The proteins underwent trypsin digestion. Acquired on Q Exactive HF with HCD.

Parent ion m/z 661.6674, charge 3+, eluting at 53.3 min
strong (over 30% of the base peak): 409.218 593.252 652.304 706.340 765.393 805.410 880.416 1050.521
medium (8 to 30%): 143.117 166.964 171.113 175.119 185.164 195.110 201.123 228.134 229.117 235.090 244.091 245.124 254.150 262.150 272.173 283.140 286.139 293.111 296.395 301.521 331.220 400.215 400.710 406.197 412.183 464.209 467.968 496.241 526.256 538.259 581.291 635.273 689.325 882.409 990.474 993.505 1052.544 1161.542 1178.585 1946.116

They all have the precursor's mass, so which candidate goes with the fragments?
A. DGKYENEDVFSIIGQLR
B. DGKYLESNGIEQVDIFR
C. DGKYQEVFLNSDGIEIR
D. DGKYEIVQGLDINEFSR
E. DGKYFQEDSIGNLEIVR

(D)

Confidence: 99%
Fragment matches:
- 143.117: int. GL-CO
- 171.113: int. GL
- 175.119: y1+
- 201.123: int. LD-CO
- 228.134: int. VQ
- 229.117: int. LD
- 244.091: int. NE
- 245.124: y2-NH3+
- 262.150: y2+
- 283.140: b3-H2O+
- 286.139: int. GLD
- 293.111: int. YE
- 406.197: int. YEI
- 409.218: y3+
- 464.209: b4+
- 538.259: y4+
- 581.291: y10-NH3++
- 593.252: b5+
- 635.273: y5-NH3+
- 652.304: y5+
- 689.325: b6-NH3+
- 706.340: b6+
- 765.393: y6+
- 805.410: b7+
- 880.416: y7+
- 990.474: b9+
- 993.505: y8+
- 1050.521: y9+
- 1161.542: y10-NH3+
- 1178.585: y10+